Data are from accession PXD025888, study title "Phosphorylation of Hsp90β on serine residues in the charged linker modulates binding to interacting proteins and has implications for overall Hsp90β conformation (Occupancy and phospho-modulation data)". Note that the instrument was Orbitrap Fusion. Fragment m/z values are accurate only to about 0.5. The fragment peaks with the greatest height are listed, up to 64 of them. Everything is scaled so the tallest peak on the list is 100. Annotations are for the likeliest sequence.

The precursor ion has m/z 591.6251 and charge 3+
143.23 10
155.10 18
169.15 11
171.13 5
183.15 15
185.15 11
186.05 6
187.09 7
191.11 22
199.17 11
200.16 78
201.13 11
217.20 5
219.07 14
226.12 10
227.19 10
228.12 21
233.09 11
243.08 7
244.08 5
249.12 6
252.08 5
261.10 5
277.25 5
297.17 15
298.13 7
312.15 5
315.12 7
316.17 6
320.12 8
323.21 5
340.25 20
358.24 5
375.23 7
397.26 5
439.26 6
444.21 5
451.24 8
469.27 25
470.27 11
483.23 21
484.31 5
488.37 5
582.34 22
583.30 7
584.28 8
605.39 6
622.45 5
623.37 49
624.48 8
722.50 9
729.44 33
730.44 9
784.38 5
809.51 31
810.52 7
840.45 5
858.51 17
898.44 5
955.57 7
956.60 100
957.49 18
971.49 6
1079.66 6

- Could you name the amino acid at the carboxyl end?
  Lysine (K).

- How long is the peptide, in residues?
  Its length is 16 residues.

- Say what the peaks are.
  155.10 y1 | 226.12 y2 | 340.25 y3 | 469.27 y4 | 582.34 y5 | 729.44 y6 | 858.51 y7 | 971.49 y8 | 219.07 b2 | 320.12 b3 | 488.37 b5 | 323.21 y3-NH3 | 451.24 y4-H2O | 840.45 y7-H2O | 784.38 b8-H2O | 898.44 b9-NH3 | 191.11 a2 | 583.30 y5 iso1 | 730.44 y6 iso1

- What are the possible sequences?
  SMTPAQADLEFLENAK[Label:13C(6)15N(2)]
ID confidence: near certain
Alternatives: n/a

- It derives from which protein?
  Protein 4.1 (EPB41, P11171), residues 376 to 391.

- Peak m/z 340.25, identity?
  m/z 340.25 is due to y3, that is, the last 3 residues (NAK), charge 1+.

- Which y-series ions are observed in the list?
  y1, y2, y3, y4, y5, y6, y7 and y8.

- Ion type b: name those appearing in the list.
  b2, b3 and b5.